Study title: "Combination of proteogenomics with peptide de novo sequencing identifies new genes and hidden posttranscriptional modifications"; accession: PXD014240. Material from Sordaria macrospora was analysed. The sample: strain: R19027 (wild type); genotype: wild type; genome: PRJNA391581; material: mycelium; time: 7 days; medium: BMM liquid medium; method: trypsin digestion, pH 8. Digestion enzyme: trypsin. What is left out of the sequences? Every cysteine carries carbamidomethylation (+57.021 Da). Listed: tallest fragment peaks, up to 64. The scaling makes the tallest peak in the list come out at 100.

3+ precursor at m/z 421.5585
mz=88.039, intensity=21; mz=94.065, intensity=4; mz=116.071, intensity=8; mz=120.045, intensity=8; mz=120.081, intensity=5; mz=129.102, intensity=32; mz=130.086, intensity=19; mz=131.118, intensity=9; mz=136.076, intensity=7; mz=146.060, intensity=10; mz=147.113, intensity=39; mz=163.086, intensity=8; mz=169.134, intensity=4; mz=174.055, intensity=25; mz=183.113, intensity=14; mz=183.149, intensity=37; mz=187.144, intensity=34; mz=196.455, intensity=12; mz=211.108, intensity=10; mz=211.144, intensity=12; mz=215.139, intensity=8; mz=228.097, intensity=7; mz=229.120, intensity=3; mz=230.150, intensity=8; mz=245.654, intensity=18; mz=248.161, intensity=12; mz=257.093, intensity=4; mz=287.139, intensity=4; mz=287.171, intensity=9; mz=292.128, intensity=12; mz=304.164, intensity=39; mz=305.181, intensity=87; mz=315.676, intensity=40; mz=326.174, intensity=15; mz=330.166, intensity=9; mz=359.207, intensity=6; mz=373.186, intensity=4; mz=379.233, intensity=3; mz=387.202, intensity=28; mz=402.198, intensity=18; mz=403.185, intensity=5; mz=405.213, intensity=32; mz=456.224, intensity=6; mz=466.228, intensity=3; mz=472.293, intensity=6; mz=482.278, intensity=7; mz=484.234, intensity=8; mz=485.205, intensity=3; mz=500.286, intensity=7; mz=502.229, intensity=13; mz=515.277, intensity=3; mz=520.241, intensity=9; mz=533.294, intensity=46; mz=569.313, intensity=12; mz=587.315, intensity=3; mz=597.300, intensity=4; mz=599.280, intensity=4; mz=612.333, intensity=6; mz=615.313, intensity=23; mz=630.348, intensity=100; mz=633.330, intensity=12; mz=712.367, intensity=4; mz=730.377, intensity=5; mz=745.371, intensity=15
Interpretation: IW(kyn)TIDPIDGTK
Confidence: high, 90%
Mods: oxidation to kynurenine on W2
Calculated mass: 1261.6554 Da
Error: -1.4 ppm
Explained intensity: 75%
Backbone bonds with an ion: 8 of 10
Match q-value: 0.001
Organism: Sordaria macrospora
Stretches of unproven order: I1-W2, I7-D8
Assignments: imm. D at 88.04; y2-NH3++ at 116.07; y1-H2O at 129.10; y1-NH3 at 130.09; y1 at 147.11; internal-PI-CO at 183.15; internal-TI-CO at 187.14; internal-PI at 211.14; internal-TI at 215.14; internal-ID at 229.12; y2-H2O at 230.15; y2 at 248.16; y3-H2O at 287.17; internal-W(kyn)T at 292.13; b2 at 304.16; y3 at 305.18; y6++ at 315.68; internal-TID at 330.17; y7++ at 373.19; b3-H2O at 387.20; y4-H2O at 402.20; y4-NH3 at 403.19; b3 at 405.21; b4-H2O at 500.29; y5-H2O at 515.28; internal-W(kyn)TID at 520.24; y5 at 533.29; y6-H2O at 612.33; b5-H2O at 615.31; y6 at 630.35; b5 at 633.33; b6-H2O at 712.37; b6 at 730.38; y7 at 745.37